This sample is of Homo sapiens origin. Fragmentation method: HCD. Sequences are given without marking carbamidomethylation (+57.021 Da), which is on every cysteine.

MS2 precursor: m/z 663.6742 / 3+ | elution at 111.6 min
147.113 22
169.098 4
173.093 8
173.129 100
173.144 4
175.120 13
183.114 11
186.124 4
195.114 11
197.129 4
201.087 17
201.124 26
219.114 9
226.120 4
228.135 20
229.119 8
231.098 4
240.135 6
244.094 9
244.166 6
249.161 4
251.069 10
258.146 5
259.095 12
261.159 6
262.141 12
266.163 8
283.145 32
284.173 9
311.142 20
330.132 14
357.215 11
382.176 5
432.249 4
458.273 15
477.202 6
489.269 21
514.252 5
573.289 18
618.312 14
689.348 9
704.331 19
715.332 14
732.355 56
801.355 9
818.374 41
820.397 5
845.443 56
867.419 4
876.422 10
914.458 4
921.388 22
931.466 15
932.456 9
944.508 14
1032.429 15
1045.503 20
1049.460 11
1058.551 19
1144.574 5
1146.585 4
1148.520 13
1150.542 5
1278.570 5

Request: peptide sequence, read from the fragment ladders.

The precursor at m/z 663.6742 with charge 3+ has a neutral mass of 1988.001 Da.

y series from the C-terminal end, starting value H2O + H+ (19.018):
y1 147.113: +128.095 = K
y2 262.141: +115.028 = D
y4 432.249: +170.108 = a mass that would fit A + V, or G + L/I
y5 489.269: +57.020 = G
y6 618.312: +129.043 = E
y7 732.355: +114.043 = N
y8 845.443: +113.088 = L/I
y9 944.508: +99.065 = V
y10 1058.551: +114.043 = N
Gap between the last y ion and the whole peptide (MH+): 930.46 = an open gap

The b series goes from the N-terminus, and its starting value is a proton (1.007):
b2 258.146: +257.139 = a mass that would fit E + K, or R + T
b3 357.215: +99.069 = V
b5 573.289: +216.074 = a mass that would fit D + T, or E + S
b6 704.331: +131.042 = M
b7 818.374: +114.043 = N
b8 931.466: +113.092 = L/I
b9 1045.503: +114.037 = N
b10 1144.574: +99.071 = V

These singly charged ions give only part of the sequence: {257.139}V{216.074}MNLNVLNEG{170.108}DK. Leu and Ile weigh the same, so both are written L.

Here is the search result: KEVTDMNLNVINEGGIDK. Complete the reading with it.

Gap 257.139 -> KE (257.138)
Gap 216.074 -> TD (216.075)
Gap 170.108 -> GI (170.106)
Total: 1987.988 Da calculated, 1988.001 Da from the precursor.

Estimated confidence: 0.99
Interpreted peaks:
147.113 y1+
262.141 y2+
432.249 y4+
489.269 y5+
618.312 y6+
732.355 y7+
845.443 y8+
944.508 y9+
1058.551 y10+
258.146 b2+
357.215 b3+
573.289 b5+
704.331 b6+
818.374 b7+
931.466 b8+
1045.503 b9+
1144.574 b10+
715.332 y7-NH3+
240.135 b2-H2O+
801.355 b7-NH3+
514.252 b9-H2O++
173.129 int VT-CO
183.114 int VT-H2O
201.124 int VT
228.135 int NL
229.119 int EV
244.094 int NE